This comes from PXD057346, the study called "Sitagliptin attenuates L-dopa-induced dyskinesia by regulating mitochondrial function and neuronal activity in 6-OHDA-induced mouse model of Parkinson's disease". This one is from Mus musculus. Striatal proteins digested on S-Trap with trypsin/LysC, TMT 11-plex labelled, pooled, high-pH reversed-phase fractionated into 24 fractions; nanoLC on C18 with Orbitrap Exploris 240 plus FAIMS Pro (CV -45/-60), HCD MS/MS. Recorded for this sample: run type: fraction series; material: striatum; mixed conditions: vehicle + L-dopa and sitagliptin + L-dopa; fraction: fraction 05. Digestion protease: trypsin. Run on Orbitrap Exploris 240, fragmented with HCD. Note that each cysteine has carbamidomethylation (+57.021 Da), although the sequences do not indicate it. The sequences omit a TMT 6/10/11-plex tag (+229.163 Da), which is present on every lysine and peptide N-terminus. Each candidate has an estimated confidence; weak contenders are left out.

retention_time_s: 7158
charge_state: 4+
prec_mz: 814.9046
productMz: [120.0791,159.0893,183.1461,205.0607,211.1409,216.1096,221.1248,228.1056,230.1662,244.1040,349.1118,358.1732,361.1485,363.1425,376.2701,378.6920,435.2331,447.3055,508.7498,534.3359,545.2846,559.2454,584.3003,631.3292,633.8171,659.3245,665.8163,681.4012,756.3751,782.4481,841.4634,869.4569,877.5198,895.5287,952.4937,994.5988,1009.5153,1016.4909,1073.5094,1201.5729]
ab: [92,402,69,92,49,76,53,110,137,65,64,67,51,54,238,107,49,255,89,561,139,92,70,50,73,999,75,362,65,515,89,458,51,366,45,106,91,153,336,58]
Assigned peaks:
  120.0791 imm(F)
  159.0893 imm(W)
  183.1461 internal-PL-CO
  205.0607 internal-M(+15.99)G
  211.1409 internal-PL
  216.1096 internal-GW-CO
  230.1662 tag ion
  244.1040 internal-GW
  349.1118 internal-SNM(+15.99)
  358.1732 internal-PLM(+15.99)
  361.1485 internal-NM(+15.99)V
  376.2701 y1
  447.3055 y2
  534.3359 y3
  545.2846 b2
  559.2454 internal-PLSNM(+15.99)
  631.3292 a3
  659.3245 b3
  681.4012 y4
  756.3751 b4
  782.4481 y5
  841.4634 a5
  869.4569 b5
  877.5198 y6-H2O
  895.5287 y6
  952.4937 b6-CH4SO
  994.5988 y7
  1009.5153 b7-CH4SO
  1016.4909 b6
  1073.5094 b7
Proposed peptides:
1) WENPLM(+15.99)GWASTADPLSNM(+15.99)VLTFSAK (99%)
PTMs: oxidation on M6 and oxidation on M18 | Chemical formula: C141[13C]8H228N32[15N]2O43S2 | Theoretical neutral mass: 3255.6350 Da | Mass error: -14.0 ppm | Share of listed intensity explained: 89% | Cleavages seen: 13 of 24 | Taxon: Mus musculus | Observed mass: 3255.589 Da | Residues the ladder does not order: W1-E2, W8-M18